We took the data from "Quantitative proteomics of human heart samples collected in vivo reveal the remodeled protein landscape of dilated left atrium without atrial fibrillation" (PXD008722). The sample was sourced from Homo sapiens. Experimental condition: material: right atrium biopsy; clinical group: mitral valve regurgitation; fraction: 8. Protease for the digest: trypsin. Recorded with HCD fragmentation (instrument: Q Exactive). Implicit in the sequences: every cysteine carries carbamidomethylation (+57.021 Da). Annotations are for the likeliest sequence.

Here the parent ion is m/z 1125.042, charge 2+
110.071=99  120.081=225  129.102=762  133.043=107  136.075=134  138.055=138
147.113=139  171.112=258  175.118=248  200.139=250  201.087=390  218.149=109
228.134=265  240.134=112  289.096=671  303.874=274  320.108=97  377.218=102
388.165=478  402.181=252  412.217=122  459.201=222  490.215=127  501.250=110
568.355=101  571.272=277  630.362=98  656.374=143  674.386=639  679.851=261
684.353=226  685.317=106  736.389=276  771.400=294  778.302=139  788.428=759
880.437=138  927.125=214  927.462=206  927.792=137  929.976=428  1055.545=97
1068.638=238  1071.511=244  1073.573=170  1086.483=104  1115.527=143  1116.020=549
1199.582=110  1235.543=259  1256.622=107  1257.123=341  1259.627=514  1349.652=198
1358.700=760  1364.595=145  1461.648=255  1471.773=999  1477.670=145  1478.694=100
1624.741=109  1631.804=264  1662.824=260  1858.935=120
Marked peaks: 120.081 imm(F) | 133.043 imm(C(cam)) | 171.112 int VA | 200.139 int QV-28 | 201.087 int AE | 228.134 int QV | 289.096 int CQ | 320.108 y3 | 377.218 b3 | 388.165 int CQV | 402.181 int ICQ | 412.217 int PTVN | 459.201 int CQVA | 490.215 y5 | 501.250 int VICQ | 571.272 int PSTGEV | 656.374 b6-18 | 674.386 b6 | 679.851 b13(2+) | 736.389 b14(2+) | 771.400 b7-17 | 778.302 y7 | 788.428 b7 | 880.437 b16(2+) | 929.976 b17(2+) | 1055.545 b10-18 | 1073.573 b10 | 1116.020 p-18(2+) | 1259.627 b12 | 1358.700 b13 | 1364.595 y13 | 1461.648 y14 | 1471.773 b14 | 1631.804 b15 | 1858.935 b17
Interpretation: KTFPTVNPSTGEVICQVAEGD
Probability correct: 99%
Next best: none
Modified residues: only the fixed ones; Formula: C96H153N25O35S; Theoretical neutral mass: 2248.0682 Da; Intensity explained: 67%; Protein match: Aldehyde dehydrogenase, mitochondrial (ALDH2, P05091); Residues: 52-72; Protein's organism: Homo sapiens; Cleavage: one end was not made by the enzyme; Order not shown by the fragments: K1-F3, P4-V6, S9-T10, G11-E12, E19-D21